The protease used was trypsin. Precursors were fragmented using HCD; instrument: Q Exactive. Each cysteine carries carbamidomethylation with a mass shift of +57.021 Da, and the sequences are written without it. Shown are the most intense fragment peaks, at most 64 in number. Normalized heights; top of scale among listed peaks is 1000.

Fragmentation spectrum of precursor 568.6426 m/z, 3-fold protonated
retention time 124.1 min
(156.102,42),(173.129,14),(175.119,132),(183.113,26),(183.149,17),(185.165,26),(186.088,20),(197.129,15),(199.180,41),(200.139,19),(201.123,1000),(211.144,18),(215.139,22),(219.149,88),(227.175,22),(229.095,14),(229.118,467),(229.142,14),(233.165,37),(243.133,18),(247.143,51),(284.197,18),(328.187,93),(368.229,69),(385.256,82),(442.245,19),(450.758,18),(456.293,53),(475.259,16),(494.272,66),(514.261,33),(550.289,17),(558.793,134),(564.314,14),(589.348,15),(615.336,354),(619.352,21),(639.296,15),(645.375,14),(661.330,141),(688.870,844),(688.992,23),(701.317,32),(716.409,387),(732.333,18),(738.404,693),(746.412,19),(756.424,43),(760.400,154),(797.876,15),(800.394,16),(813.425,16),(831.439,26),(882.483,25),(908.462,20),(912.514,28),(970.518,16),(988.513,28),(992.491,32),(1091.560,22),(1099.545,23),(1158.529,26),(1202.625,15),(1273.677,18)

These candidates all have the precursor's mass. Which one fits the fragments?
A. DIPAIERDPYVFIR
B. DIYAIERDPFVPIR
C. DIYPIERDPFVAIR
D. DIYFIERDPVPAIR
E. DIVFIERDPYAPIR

DIVFIERDPYAPIR (E).

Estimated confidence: near certain
Marked peaks: y1 175.119, PI-CO internal 183.149, a2 201.123, PI internal 211.144, IE-CO internal 215.139, VF-CO internal 219.149, b2 229.118, IE internal 243.133, VF internal 247.143, b3 328.187, y3-NH3 368.229, y3 385.256, y4 456.293, b4 475.259, y8²⁺ 494.272, IERD internal 514.261, y9²⁺ 558.793, y10²⁺ 615.336, y5 619.352, y11²⁺ 688.870, y6 716.409, y12²⁺ 738.404, y7-H2O 813.425, y7 831.439, b8 988.513, y9-NH3 1099.545